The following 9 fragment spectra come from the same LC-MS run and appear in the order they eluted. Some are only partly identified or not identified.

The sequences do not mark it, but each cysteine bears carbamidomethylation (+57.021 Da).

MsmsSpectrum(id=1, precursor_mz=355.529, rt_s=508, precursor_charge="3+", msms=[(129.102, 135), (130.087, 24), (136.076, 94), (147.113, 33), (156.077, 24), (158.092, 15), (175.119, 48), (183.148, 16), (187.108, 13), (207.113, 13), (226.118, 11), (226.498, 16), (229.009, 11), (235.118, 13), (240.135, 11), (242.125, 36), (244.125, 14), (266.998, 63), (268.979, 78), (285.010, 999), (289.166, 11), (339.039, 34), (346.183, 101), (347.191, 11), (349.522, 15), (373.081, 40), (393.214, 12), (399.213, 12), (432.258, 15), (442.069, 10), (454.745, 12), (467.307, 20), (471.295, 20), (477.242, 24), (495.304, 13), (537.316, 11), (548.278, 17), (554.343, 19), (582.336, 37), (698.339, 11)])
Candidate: RPLGASHGGGR
Match probability: 0.90
Explained intensity: 16%
Bond coverage: 7 of 10
Fragment matches: 346.183 is y4, 175.119 is y1, 582.336 is b6, 242.125 is y5(2+), 467.307 is a5, 554.343 is a6, 158.092 is y1-17, 349.522 is prec-18(3+), 495.304 is b5, 454.745 is y10(2+), 698.339 is y8, 289.166 is y3

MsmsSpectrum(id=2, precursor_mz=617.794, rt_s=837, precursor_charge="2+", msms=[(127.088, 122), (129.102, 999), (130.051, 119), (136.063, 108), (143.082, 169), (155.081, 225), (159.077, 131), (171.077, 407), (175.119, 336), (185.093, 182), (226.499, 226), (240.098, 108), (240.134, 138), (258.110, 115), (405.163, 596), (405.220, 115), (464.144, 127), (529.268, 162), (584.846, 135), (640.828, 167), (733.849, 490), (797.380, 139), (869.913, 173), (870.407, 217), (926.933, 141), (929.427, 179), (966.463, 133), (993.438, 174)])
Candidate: no confident match

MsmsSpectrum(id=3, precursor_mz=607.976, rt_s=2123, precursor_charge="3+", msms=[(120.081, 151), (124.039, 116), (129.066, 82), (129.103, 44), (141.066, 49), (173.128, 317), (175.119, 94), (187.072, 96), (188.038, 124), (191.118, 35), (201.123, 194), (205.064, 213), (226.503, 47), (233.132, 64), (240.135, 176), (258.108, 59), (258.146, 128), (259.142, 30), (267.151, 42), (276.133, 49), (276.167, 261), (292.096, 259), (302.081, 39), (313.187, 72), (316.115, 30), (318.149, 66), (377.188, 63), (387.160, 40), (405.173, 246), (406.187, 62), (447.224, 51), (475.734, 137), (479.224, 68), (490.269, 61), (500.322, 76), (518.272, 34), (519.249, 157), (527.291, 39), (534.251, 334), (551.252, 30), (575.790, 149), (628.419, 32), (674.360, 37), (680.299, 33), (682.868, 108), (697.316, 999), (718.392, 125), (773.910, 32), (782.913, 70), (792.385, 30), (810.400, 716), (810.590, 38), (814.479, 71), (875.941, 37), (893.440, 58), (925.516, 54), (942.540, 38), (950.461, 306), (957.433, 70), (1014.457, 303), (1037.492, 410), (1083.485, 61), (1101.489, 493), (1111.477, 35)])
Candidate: AGEEAFFQQGEKPQKK
Match probability: 0.90
Explained intensity: 12%
Bond coverage: 9 of 15
Fragment matches: 120.081 is Imm-F, 718.392 is y12(2+), 682.868 is y11(2+), 129.066 is b2, 500.322 is y4, 814.479 is y7, 782.913 is y13(2+), 258.108 is b3, 925.516 is y8-17, 129.103 is y1-18, 527.291 is y9-17(2+), 942.540 is y8, 875.941 is y15(2+), 674.360 is y11-17(2+), 628.419 is y5, 773.910 is y13-18(2+)

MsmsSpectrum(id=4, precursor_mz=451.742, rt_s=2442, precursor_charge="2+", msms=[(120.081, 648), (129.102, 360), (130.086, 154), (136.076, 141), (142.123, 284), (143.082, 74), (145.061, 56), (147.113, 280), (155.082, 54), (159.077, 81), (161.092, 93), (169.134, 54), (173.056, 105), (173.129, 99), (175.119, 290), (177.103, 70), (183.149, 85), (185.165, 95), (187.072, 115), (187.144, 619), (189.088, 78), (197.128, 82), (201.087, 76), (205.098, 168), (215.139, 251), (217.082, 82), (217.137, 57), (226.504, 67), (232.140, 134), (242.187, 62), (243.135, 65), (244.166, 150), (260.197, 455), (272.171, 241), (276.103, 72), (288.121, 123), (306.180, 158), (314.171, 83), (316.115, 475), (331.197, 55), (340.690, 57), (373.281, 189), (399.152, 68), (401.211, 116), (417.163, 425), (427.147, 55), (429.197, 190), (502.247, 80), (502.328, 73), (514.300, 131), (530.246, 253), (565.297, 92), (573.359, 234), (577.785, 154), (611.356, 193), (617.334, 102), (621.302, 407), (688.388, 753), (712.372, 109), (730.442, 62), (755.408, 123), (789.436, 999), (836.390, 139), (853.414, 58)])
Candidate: FGSPLEPR
Match probability: 0.98
Explained intensity: 19%
Bond coverage: 7 of 7
Fragment matches: 120.081 is Imm-F, 175.119 is y1, 272.171 is y2, 611.356 is y5, 205.098 is b2, 306.180 is y5(2+), 514.300 is y4, 755.408 is y7, 401.211 is y3, 177.103 is a2, 340.690 is y6-18(2+)

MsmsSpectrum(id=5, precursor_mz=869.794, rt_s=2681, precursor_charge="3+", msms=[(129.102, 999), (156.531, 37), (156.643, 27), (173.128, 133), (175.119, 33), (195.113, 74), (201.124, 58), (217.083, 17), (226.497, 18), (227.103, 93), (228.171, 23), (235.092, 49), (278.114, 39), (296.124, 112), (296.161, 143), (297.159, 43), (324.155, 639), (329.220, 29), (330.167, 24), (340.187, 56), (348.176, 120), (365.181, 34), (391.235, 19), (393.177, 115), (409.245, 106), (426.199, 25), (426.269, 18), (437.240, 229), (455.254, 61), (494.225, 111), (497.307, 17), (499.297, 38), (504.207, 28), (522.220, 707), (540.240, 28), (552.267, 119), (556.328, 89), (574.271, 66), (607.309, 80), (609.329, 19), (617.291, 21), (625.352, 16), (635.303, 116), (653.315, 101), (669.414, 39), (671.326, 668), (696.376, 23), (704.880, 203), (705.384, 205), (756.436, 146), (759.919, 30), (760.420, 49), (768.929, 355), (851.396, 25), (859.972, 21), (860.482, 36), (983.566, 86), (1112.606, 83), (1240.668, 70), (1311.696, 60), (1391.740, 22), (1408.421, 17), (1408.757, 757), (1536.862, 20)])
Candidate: unidentified
Several fragments fit a peptide of similar m/z: TVKPAQENISLGPQVR [z=2] - 175.119 is y1, 201.124 is b2, 329.220 is b3, 426.269 is b4, 497.307 is b5, 499.297 is y4, 756.436 is y7, 983.566 is y9, 1112.606 is y10, 1240.668 is y11, 1311.696 is y12, 1408.757 is y13

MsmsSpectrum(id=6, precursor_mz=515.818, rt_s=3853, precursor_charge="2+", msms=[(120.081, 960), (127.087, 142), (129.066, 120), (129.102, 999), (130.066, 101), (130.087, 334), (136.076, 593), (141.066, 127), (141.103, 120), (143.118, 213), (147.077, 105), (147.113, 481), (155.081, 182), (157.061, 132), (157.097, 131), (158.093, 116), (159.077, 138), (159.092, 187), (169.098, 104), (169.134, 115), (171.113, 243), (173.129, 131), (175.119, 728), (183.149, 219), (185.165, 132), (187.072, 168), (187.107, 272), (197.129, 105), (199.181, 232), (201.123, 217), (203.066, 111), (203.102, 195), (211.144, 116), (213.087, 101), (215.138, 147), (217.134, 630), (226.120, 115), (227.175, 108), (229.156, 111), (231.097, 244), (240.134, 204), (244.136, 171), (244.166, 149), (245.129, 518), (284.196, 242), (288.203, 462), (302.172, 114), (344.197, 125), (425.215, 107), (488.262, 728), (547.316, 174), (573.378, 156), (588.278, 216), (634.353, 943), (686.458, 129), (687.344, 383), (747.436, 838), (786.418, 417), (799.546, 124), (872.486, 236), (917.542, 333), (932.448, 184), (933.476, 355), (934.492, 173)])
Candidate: LGILSTSALR
Match probability: 0.95
Explained intensity: 26%
Bond coverage: 7 of 9
Fragment matches: 634.353 is y6, 747.436 is y7, 175.119 is y1, 288.203 is y2, 917.542 is y9, 171.113 is b2, 284.196 is b3, 143.118 is a2, 547.316 is y5, 158.093 is y1-17, 302.172 is internal LST

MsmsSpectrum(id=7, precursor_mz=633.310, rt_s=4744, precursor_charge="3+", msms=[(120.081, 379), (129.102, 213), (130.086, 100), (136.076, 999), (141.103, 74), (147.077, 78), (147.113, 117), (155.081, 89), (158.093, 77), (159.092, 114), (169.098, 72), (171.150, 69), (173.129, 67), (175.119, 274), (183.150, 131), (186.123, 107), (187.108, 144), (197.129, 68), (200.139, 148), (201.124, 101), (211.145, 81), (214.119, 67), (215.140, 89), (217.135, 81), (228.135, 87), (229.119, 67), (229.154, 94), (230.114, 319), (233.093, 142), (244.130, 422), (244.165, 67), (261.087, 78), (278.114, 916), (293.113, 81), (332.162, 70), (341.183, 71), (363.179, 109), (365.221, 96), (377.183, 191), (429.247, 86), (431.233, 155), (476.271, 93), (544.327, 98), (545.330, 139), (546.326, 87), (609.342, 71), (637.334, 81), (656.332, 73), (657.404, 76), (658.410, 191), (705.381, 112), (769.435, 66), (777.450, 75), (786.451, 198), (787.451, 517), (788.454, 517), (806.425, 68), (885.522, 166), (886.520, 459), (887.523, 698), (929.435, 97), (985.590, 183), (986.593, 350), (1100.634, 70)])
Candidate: DVTAHIYEYTTQIGMR
Match probability: 0.75
Fragment matches: 136.076 is Imm-Y, 175.119 is y1, 187.108 is a2, 705.381 is y6, 363.179 is y3, 929.435 is b8, 476.271 is y4, 637.334 is b6, 158.093 is y1-17, 609.342 is a6, 806.425 is y7

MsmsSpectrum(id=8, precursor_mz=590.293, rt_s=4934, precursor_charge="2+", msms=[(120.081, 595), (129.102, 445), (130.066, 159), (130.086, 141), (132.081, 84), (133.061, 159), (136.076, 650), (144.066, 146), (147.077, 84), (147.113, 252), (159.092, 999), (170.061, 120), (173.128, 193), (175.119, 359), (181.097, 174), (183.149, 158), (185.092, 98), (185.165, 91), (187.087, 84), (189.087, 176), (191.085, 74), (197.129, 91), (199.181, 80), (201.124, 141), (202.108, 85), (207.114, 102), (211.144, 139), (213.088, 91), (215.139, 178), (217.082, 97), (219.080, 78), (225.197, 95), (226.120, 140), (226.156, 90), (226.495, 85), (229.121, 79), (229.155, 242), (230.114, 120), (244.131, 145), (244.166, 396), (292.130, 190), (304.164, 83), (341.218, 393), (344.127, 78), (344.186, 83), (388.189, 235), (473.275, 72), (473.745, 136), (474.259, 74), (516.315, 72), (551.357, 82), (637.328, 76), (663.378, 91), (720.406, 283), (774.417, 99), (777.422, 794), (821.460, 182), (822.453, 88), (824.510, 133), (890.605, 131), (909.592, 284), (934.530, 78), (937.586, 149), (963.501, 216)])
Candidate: DTWGGFLVER
Match probability: 0.95
Explained intensity: 33%
Bond coverage: 7 of 9
Fragment matches: 159.092 is Imm-W, 777.422 is y7, 120.081 is Imm-F, 175.119 is y1, 720.406 is y6, 963.501 is y8, 189.087 is a2, 473.745 is y8-17(2+), 217.082 is b2, 663.378 is y5, 304.164 is y2, 516.315 is y4

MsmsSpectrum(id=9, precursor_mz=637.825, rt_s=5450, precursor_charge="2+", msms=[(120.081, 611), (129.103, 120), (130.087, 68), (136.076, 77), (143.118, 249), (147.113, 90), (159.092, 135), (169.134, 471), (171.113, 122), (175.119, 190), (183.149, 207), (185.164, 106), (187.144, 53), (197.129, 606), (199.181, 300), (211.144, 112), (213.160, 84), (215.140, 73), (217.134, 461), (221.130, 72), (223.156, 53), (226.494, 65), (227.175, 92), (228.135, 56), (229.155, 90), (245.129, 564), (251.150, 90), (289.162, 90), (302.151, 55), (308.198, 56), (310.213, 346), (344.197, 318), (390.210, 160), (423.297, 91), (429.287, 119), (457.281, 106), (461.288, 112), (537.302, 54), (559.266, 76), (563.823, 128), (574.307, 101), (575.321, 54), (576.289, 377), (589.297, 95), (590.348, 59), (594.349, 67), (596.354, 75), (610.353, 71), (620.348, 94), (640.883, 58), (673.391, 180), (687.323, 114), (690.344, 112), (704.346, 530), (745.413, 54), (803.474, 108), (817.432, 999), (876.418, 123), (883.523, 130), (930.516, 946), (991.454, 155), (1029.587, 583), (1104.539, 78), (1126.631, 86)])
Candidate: GILDWTGLEDR
Match probability: 0.90
Explained intensity: 10%
Bond coverage: 6 of 10
Fragment matches: 143.118 is a2, 175.119 is y1, 991.454 is y8, 159.092 is Imm-W, 876.418 is y7, 171.113 is b2, 690.344 is y6, 589.297 is y5, 1104.539 is y9

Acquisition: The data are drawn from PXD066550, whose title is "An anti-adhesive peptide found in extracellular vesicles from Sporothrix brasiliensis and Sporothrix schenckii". The sample under study is from Sporothrix sp. Extracellular vesicles were isolated from two sporotrichosis agents, Sporothrix brasiliensis and Sporothrix schenckii, grown on solid medium, and their protein cargo was characterised by label-free proteomics to find shared and species-specific components. Three biological replicates per species were run, mostly in technical duplicate. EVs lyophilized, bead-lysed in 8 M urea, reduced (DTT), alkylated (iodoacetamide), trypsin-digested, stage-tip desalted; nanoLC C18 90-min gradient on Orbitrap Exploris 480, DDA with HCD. The protease used was trypsin. Tandem mass spectra were obtained on Orbitrap Exploris 480 by means of HCD fragmentation.